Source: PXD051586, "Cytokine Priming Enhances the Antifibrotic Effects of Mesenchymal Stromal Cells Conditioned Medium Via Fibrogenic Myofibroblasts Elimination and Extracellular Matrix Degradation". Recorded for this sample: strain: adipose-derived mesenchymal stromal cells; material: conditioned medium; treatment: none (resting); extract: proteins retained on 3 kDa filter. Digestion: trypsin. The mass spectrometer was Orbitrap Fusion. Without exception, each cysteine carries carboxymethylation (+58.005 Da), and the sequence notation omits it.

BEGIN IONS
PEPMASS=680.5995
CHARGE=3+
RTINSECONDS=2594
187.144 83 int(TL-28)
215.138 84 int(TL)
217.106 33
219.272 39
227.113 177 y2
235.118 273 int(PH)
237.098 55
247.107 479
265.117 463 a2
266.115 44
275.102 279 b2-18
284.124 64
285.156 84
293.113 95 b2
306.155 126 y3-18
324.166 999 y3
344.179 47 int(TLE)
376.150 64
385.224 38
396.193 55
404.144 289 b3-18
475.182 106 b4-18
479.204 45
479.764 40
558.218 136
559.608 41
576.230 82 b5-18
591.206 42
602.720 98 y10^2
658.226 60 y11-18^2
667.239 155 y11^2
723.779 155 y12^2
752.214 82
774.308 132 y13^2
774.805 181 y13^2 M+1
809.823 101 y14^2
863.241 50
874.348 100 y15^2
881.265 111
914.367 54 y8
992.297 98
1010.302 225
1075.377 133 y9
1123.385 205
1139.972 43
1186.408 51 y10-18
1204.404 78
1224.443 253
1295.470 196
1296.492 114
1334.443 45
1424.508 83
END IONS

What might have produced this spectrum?
EYEATLEECCAKDDPHA
Posterior probability: 99%

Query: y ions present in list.
y2, y3, y8, y9, y10, y11, y12, y13, y14 and y15.